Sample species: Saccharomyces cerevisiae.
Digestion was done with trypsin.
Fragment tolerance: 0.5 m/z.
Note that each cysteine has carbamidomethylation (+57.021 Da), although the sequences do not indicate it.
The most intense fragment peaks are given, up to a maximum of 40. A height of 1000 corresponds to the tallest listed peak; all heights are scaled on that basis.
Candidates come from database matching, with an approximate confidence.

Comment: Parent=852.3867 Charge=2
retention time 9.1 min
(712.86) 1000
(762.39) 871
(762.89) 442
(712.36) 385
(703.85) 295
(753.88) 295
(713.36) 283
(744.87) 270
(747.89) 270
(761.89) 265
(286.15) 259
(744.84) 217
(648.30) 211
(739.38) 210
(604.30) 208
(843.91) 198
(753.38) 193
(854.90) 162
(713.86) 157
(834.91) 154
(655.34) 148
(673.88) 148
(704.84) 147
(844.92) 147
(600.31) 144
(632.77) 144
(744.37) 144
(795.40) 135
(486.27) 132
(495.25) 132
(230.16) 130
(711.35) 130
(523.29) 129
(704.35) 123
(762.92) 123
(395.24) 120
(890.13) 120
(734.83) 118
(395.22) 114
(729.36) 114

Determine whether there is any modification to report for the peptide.
Nope.

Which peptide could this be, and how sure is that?
NGNLSNQTHGSAQNVY
Chance of being right: 99%

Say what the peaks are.
y3 (395.24), y4 (523.29), y15++ (795.40), b3 (286.15), b5 (486.27), b6 (600.31), b14++ (712.36), b7-NH3 (711.35)

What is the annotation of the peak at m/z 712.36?
At m/z 712.36 the ion is b14++, which denotes the first 14 residues (NGNLSNQTHGSAQN), charge 2+.

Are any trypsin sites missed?
None.